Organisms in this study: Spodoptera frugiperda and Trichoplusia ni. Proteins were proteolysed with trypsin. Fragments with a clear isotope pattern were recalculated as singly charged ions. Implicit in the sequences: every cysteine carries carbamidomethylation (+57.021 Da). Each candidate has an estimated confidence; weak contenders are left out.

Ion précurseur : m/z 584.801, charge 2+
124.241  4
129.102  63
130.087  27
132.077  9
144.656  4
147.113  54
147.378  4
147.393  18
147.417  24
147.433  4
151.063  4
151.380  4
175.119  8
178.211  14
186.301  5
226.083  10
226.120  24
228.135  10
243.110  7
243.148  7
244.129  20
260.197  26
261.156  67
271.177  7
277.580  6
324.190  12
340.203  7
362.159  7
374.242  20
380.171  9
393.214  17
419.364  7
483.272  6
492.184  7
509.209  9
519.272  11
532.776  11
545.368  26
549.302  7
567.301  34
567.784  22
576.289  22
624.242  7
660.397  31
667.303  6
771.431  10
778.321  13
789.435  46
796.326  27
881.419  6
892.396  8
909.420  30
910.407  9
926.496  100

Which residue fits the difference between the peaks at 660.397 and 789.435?
The step is 129.038; glutamate (E) has residue mass 129.043 and matches it.

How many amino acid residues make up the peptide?
10 residues long.

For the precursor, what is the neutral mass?
1167.587 Da; that is (m/z − 1.00728) times 2.

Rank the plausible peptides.
NQHEN[Deamidated]TALLK
Confidence in the match: confident, 99%

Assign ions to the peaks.
* 926.496 = y(8)
* 129.102 = y(1)-H2O
* 147.113 = y(1)
* 789.435 = y(7)
* 660.397 = y(6)
* 909.420 = b(8)
* 796.326 = b(7)
* 130.087 = y(1)-NH3
* 545.368 = y(5)
* 260.197 = y(2)
* 576.289 = p-NH3 2+
* 778.321 = b(7)-H2O
* 519.272 = y(9)-NH3 2+
* 771.431 = y(7)-H2O
* 226.083 = b(2)-NH3
* 380.171 = b(3)
* 509.209 = b(4)
* 892.396 = b(8)-NH3
* 492.184 = b(4)-NH3
* 624.242 = b(5)
* 362.159 = b(3)-H2O
* 243.110 = b(2)
* 881.419 = a(8)

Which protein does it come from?
Large ribosomal subunit protein eL33 (LOC118262915, Q962S9, Spodoptera frugiperda), residues 66 to 75; number of other genes with the same peptide: 1.

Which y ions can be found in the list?
y1, y2, y5, y6, y7 and y8.

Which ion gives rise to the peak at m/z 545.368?
The peak at m/z 545.368 is y(5): the last 5 residues (TALLK), charge 1+.

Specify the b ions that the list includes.
b2, b3, b4, b5, b7 and b8.